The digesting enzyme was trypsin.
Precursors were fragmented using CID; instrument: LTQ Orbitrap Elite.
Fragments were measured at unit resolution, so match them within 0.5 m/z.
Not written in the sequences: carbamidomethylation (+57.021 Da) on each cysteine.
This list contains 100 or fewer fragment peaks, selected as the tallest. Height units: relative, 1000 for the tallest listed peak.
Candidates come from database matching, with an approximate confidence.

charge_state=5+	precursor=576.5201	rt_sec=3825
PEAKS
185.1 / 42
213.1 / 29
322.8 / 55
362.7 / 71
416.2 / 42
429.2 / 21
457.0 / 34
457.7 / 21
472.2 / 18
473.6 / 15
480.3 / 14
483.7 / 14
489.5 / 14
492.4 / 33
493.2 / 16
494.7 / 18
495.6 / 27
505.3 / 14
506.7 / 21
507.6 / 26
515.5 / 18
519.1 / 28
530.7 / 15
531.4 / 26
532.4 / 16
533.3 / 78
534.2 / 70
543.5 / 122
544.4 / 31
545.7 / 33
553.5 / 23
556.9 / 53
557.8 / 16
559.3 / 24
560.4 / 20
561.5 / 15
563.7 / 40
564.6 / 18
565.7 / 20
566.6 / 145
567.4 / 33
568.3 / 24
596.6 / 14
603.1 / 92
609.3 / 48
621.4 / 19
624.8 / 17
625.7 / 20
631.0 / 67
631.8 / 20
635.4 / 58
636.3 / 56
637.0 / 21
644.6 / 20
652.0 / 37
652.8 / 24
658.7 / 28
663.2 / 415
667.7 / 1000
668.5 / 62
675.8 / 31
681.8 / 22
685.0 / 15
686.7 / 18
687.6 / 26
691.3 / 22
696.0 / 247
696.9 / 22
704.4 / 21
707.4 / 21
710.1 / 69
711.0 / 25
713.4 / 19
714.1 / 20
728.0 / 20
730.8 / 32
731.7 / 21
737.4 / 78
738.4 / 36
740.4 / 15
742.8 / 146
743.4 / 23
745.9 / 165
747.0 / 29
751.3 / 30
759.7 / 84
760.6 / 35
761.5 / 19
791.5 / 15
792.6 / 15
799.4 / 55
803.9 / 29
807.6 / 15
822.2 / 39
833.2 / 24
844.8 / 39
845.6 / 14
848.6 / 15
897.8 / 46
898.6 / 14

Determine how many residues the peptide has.
It has 26 residues.

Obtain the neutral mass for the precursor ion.
2877.564 Da, calculated as (m/z − 1.00728) × 5.

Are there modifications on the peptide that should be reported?
No reportable modification.

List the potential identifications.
{"VIEEAKALAEHGIVFGEPKTDIDKIR": 0.99}

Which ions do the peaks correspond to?
- b2, 213.1
- y4, 531.4
- y9++, 543.5
- y16-H2O+++, 603.1
- b21+++, 745.9
- y13++ or y6, 759.7

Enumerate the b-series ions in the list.
b2 and b21.